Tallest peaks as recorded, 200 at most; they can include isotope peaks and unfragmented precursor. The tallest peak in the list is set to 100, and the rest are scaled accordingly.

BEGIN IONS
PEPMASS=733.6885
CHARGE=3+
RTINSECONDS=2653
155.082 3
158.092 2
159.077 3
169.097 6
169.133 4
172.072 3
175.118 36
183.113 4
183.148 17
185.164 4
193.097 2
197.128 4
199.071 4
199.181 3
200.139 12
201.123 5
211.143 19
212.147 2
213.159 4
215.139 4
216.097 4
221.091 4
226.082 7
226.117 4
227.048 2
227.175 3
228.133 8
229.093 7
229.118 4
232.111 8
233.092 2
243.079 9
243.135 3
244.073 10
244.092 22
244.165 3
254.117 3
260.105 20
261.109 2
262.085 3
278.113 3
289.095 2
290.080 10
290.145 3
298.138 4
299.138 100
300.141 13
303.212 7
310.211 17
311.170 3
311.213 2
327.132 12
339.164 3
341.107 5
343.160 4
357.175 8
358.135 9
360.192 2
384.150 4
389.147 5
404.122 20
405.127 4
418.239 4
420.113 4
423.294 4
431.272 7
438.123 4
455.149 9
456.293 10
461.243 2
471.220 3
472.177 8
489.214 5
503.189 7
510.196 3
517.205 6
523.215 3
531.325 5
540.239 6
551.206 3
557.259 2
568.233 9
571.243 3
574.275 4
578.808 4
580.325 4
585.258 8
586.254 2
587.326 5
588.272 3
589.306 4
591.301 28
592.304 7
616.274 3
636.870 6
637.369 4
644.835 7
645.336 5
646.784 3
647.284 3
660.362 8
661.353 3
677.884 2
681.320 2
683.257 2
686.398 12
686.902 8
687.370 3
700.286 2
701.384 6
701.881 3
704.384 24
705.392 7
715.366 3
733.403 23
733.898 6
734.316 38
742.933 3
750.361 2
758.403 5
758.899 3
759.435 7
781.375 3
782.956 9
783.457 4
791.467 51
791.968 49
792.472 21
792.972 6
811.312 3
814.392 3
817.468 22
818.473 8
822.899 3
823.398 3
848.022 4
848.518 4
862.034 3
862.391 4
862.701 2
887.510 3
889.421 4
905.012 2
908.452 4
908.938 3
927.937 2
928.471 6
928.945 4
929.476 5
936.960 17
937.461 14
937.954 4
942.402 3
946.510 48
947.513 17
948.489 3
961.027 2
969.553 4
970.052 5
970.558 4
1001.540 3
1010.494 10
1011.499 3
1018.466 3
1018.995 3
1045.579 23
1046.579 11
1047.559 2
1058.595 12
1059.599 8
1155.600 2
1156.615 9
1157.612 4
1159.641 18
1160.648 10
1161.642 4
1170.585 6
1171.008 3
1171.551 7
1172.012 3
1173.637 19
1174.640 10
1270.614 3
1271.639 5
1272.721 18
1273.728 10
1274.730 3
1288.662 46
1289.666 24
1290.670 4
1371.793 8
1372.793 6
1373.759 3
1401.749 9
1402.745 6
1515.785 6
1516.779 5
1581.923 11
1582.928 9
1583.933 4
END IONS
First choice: YYGGNENIDQVELLC[Carbamidomethyl]QKR (secure, 99%)
Modifications: carbamidomethylation on C15 | Elemental formula: C94H147N27O32S | Calculated monoisotopic mass: 2198.0426 Da | Precursor mass error: +0.5 ppm | Explained intensity: 45% | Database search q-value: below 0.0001 | Source protein: Serine hydroxymethyltransferase-like domain-containing protein (PTTT1_LOCUS3760, A0A8J9WYX8) | Residues: 86-103 | Residues the ladder does not order: G4-E6
What each peak is: 158.092 = y1-NH3 | 172.072 = int GN | 175.118 = y1 | 193.097 = int YG-CO | 199.181 = int LL-CO | 200.139 = int NI-CO | 201.123 = int ID-CO | 215.139 = int EL-CO | 216.097 = int NE-CO | 221.091 = int YG | 226.082 = int NE-H2O | 227.175 = int LL | 228.133 = int NI | 229.093 = int GGN | 229.118 = int ID | 243.135 = int EL | 244.092 = int NE | 278.113 = int YGG | 289.095 = int C[Carbamidomethyl]Q | 299.138 = a2 | 300.141 = a2 iso1 | 303.212 = y2 | 327.132 = b2 | 339.164 = int ENI-H2O | 343.160 = int NID | 357.175 = int ENI | 358.135 = int NEN | 384.150 = b3 | 431.272 = y3 | 471.220 = int NENI | 574.275 = y4-NH3 | 578.808 = y9-NH3 2+ | 587.326 = y9 2+ | 591.301 = y4 | 592.304 = y4 iso1 | 644.835 = y10 2+ | 645.336 = y10 2+ iso1 | 704.384 = y5 | 705.392 = y5 iso1 | 758.403 = y12 2+ | 758.899 = y12 2+ iso1 | 817.468 = y6 | 818.473 = y6 iso1 | 908.452 = y15 2+ | 936.960 = y16 2+ | 937.461 = y16 2+ iso1 | 946.510 = y7 | 947.513 = y7 iso1 | 1045.579 = y8 | 1046.579 = y8 iso1 | 1156.615 = y9-NH3 | 1157.612 = y9-NH3 iso1 | 1173.637 = y9 | 1174.640 = y9 iso1 | 1271.639 = y10-NH3 | 1288.662 = y10 | 1289.666 = y10 iso1 | 1290.670 = y10 iso2 | 1401.749 = y11 | 1402.745 = y11 iso1 | 1515.785 = y12 | 1516.779 = y12 iso1

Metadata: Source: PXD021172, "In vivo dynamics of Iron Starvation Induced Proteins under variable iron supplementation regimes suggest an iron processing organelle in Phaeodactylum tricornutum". Sample: Phaeodactylum tricornutum. Recorded for this sample: material: cells. The sample was digested using trypsin. Acquisition was done on Q Exactive Plus.